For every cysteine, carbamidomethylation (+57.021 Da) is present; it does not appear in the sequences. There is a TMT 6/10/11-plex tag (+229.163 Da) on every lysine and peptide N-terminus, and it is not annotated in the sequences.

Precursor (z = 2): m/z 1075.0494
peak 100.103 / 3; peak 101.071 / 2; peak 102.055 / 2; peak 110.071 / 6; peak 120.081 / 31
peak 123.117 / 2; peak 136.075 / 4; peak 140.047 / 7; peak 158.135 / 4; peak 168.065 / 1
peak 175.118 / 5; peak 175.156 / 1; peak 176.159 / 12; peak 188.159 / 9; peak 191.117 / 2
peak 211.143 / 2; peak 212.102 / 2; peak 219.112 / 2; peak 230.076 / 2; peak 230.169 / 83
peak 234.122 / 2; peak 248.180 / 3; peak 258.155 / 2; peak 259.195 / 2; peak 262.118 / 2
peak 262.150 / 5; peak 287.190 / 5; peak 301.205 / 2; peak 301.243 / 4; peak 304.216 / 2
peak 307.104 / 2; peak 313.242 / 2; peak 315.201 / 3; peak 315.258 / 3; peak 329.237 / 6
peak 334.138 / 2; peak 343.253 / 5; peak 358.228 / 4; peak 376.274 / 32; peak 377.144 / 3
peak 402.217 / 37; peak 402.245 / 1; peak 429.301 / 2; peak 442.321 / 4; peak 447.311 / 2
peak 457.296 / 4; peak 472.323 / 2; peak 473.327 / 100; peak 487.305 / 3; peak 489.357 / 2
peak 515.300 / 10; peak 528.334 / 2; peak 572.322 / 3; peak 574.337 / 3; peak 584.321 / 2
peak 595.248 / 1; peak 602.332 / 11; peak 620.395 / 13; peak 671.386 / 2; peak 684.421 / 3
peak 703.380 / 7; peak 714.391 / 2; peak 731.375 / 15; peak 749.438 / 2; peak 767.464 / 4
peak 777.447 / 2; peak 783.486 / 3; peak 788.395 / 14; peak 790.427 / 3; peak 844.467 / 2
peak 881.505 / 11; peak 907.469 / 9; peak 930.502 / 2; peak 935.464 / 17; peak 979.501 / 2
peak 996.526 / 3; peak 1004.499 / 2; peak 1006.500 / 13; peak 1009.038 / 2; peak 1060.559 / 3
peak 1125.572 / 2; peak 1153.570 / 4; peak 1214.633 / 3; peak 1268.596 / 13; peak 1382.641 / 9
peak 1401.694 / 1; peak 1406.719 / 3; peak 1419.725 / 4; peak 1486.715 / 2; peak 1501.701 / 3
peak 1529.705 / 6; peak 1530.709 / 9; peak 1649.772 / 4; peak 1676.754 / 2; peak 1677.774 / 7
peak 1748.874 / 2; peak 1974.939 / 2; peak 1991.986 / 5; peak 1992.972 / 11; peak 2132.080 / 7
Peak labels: y(1) +K (376.274), y(2) +P (473.327), y(3) +F (620.395), y(4) +F (767.464), y(5) +N (881.505), y(6) +D (996.526), y(8) +AF (1214.633), b(1) +G (287.190), b(2) +D (402.217), b(3) +L (515.300), b(4) +S (602.332), b(5) +E (731.375), b(6) +G (788.395), b(7) +F (935.464), b(8) +A (1006.500), b(9) +F (1153.570), b(10) +D (1268.596), b(11) +N (1382.641), b(12) +F (1529.705), y(6)-NH3 (979.501), y(10)-NH3 (1401.694), b(4)-H2O (584.321), a(1) (259.195), a(3) (487.305), a(4) (574.337), a(5) (703.380), a(7) (907.469), a(9) (1125.572), a(12) (1501.701), internal FA-CO (191.117), internal FA (219.112), internal DN (230.076), internal NF-CO (234.122), internal NF (262.118), internal EGF (334.138), internal FDN (377.144), immonium E (102.055), immonium F (120.081), tag ion (230.169), b(12) iso1 (1530.709)
Top hit: GDLSEGFAFDNFFPK (high, 99%)
Formula: C96[13C]8H147N19[15N]2O28 | Theoretical neutral mass: 2148.0934 Da | Precursor mass error: -4.2 ppm | Bond coverage: 14 of 14 | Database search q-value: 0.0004 | Protein match: Transmembrane protein 115 (NEMVEDRAFT_v1g245869, A7SKH7) | Protein's organism: Nematostella vectensis | Neutral mass: 2148.084 Da | Order taken from the database: none

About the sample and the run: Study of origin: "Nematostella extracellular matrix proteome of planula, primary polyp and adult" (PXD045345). The sample comes from Nematostella vectensis. The sample: material: decellularized mesoglea (extracellular matrix). Proteins were digested with trypsin. The mass spectrometer used for acquisition was Q Exactive.